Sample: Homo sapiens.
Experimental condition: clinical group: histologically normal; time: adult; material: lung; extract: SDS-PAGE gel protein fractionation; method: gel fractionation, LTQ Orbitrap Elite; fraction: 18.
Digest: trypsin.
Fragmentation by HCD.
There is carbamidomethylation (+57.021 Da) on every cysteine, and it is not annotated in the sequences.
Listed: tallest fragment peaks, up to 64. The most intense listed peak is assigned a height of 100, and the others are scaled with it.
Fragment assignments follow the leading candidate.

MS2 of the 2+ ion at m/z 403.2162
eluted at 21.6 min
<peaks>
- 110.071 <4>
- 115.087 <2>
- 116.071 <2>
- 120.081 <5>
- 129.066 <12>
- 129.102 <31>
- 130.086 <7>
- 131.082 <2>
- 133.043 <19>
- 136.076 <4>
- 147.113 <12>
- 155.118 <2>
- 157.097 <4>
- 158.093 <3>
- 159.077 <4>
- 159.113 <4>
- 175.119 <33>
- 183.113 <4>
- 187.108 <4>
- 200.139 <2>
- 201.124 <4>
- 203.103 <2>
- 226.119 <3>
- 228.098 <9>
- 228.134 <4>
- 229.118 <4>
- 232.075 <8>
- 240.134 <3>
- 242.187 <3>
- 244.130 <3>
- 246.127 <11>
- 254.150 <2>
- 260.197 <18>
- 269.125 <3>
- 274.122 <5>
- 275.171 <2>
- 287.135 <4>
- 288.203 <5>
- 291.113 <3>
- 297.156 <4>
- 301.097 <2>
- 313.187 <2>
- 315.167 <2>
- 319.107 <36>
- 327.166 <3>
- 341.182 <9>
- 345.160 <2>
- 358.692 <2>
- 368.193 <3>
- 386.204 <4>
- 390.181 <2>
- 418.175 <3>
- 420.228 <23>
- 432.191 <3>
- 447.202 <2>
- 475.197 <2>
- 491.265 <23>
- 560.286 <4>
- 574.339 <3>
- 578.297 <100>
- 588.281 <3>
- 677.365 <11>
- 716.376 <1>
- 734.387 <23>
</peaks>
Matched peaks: 147.113 (y1), 260.197 (y2), 420.228 (y3), 491.265 (y4), 578.297 (y5), 677.365 (y6), 734.387 (y7), 129.066 (b2), 228.134 (b3), 315.167 (b4), 386.204 (b5), 129.102 (y1-H2O), 130.086 (y1-NH3), 242.187 (y2-H2O), 560.286 (y5-H2O), 716.376 (y7-H2O), 358.692 (y7-H2O++), 297.156 (b4-H2O), 368.193 (b5-H2O), 200.139 (a3), 131.082 (int(SA-CO)), 157.097 (int(GV)), 159.077 (int(SA)), 159.113 (int(VS-CO)), 187.108 (int(VS)), 226.119 (int(GVS-H2O)), 232.075 (int(AC)), 244.130 (int(GVS)), 246.127 (int(CI-CO)), 274.122 (int(CI)), 301.097 (int(SAC-H2O)), 319.107 (int(SAC)), 345.160 (int(ACI)), 418.175 (int(VSAC)), 432.191 (int(SACI)), 133.043 (imm C(cam))
Top hit: AGVSACIK - 0.99
Modifications: only the fixed ones; Formula: C33H60N10O11S; Calculated mass: 804.4164 Da; Error: +1.8 ppm; Intensity explained: 76%; Neutral mass: 804.418 Da